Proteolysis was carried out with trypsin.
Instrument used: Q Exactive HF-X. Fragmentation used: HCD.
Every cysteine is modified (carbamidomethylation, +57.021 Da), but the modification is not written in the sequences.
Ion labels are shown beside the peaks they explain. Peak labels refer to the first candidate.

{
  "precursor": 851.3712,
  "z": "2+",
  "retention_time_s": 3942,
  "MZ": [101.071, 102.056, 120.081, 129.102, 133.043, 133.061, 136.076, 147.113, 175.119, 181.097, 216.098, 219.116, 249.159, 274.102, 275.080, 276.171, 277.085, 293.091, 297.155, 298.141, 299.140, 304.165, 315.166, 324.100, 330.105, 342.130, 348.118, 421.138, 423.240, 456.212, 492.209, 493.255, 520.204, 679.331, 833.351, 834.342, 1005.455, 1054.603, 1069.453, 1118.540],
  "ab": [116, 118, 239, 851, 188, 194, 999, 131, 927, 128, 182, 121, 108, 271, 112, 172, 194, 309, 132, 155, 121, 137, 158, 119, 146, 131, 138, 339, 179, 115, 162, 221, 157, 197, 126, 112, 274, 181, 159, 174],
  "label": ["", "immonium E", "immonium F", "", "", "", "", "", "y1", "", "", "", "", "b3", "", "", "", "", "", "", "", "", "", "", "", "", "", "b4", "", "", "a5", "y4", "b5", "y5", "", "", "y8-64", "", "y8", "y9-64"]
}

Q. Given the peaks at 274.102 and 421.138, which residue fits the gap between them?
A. gap=147.036; residue=methionine (M) with oxidation; residue mass=147.035

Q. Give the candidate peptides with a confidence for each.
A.
  SGEM[+15.9949]VINM[+15.9949]EWGNFR (confidence 99%)